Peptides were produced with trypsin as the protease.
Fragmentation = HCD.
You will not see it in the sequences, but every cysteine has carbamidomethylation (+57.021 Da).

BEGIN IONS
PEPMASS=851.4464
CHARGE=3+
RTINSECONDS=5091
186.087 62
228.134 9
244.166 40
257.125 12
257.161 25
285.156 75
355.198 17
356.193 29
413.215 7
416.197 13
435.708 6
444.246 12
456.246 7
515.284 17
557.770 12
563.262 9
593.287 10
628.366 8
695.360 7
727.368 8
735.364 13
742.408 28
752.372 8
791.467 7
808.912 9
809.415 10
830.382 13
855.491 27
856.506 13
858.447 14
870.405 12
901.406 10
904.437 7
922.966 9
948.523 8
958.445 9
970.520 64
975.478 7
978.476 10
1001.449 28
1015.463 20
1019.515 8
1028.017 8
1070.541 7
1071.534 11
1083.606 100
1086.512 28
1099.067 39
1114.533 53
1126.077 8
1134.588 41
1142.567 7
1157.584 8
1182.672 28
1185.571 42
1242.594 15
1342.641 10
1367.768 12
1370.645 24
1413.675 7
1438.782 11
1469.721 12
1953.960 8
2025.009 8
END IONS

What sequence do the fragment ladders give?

Precursor: m/z 851.4464; charge: 3+; neutral mass: 2551.317 Da.

We read the y series from the C-terminus, starting from water plus a proton (19.018):
y2 244.166: +225.148 = possibly K + P (order not shown)
y4 444.246: +200.080 = possibly A + E (order not shown)
y5 515.284: +71.038 = A
y6 628.366: +113.082 = L/I
y7 742.408: +114.042 = N
y8 855.491: +113.083 = L/I
y9 970.520: +115.029 = D
y10 1083.606: +113.086 = L/I
y11 1182.672: +99.066 = V
y13 1367.768: +185.096 = possibly A + N, or G + Q (order not shown)
Delta mass, final y ion to intact peptide (MH+): 1184.56 = a gap, not read here

b series, N-terminal residue first, counted from a proton (1.007):
b2 186.087: +185.080 = possibly A + N, or G + Q (order not shown)
b3 285.156: +99.069 = V
b4 356.193: +71.037 = A
b5 413.215: +57.022 = G
b? 870.405: +457.190 = a gap, not read here
b? 1001.449: +131.044 = M
b? 1114.533: +113.084 = L/I
b? 1185.571: +71.038 = A
b? 1242.594: +57.023 = G
b? 1370.645: +128.051 = Q
b? 1469.721: +99.076 = V

Partial sequence: [185.080]VAG[457.190]MLAGQVLDLNLA[200.080][225.148]. L = Leu or Ile.

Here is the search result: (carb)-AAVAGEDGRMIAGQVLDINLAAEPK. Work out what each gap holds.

185.080 = (carb)-AA (calculated 185.080)
457.190 = EDGR (calculated 457.192)
200.080 = AE (calculated 200.080)
225.148 = PK (calculated 225.148)
The whole peptide comes to 2551.306 Da, against 2551.317 measured.

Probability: 99%
Marked peaks:
mz,ion
186.09,b2
228.13,int(QV)
244.17,y2
257.13,int(AGQ)
257.16,a3
285.16,b3
355.20,y3-H2O
356.19,b4
413.22,b5
435.71,b9 2+
444.25,y4
456.25,int(QVLD)
515.28,y5
557.77,b11 2+
593.29,b12 2+
628.37,y6
735.36,b15 2+
742.41,y7
855.49,y8
870.41,b9
948.52,y18 2+
970.52,y9
1001.45,b10
1019.52,b20 2+
1083.61,y10
1099.07,y21 2+
1114.53,b11
1126.08,y22-NH3 2+
1134.59,y22 2+
1182.67,y11
1185.57,b12
1242.59,b13
1367.77,y13
1370.65,b14
1438.78,y14
1469.72,b15